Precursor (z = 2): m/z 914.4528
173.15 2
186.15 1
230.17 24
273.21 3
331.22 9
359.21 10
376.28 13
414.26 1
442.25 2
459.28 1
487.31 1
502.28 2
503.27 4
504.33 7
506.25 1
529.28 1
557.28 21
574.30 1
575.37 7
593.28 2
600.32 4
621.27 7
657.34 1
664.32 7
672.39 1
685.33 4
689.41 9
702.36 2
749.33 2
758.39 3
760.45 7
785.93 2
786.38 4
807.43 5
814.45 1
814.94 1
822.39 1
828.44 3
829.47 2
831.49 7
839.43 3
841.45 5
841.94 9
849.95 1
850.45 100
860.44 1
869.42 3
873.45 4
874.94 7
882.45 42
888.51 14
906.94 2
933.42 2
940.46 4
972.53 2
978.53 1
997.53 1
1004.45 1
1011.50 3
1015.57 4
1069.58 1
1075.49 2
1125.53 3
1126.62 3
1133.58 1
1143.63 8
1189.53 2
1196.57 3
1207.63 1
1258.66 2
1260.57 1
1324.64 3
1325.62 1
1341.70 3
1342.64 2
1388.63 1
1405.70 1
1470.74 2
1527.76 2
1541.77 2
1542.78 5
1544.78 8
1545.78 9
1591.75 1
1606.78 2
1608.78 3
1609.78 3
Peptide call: (tmt)-EM(ox)DQTM(ox)AANAQK(tmt)
Assignment confidence: confident
Competing matches: nothing close
Molecular formula: C68[13C]8H128N18[15N]2O27S2
Monoisotopic mass: 1826.8908 Da
Precursor error: +0.1 ppm
Backbone bonds with an ion: 11 of 11
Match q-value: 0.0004
Taxon: Rattus norvegicus
Measured neutral mass: 1826.891 Da
Order taken from the database: none
Fragment annotation: 230.17 -> cleaved tag; 331.22 -> a1; 359.21 -> b1; 376.28 -> y1; 442.25 -> b2-CH4SO; 487.31 -> y2-NH3; 504.33 -> y2; 506.25 -> b2; 557.28 -> b3-CH4SO; 575.37 -> y3; 593.28 -> a3; 621.27 -> b3; 672.39 -> y4-NH3; 685.33 -> b4-CH4SO; 689.41 -> y4; 749.33 -> b4; 760.45 -> y5; 786.38 -> b5-CH4SO; 831.49 -> y6; 882.45 -> prec-CH4SO(2+); 933.42 -> b6-CH4SO; 978.53 -> y7; 1004.45 -> b7-CH4SO; 1015.57 -> y8-CH4SO; 1075.49 -> b8-CH4SO; 1143.63 -> y9-CH4SO; 1207.63 -> y9; 1258.66 -> y10-CH4SO; 1260.57 -> b10-CH4SO; 1388.63 -> b11-CH4SO; 1405.70 -> y11-CH4SO

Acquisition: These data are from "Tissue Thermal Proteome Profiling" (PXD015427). Source organism: Rattus norvegicus. Protease for the digest: trypsin. Instrument = Q Exactive; fragmentation = HCD.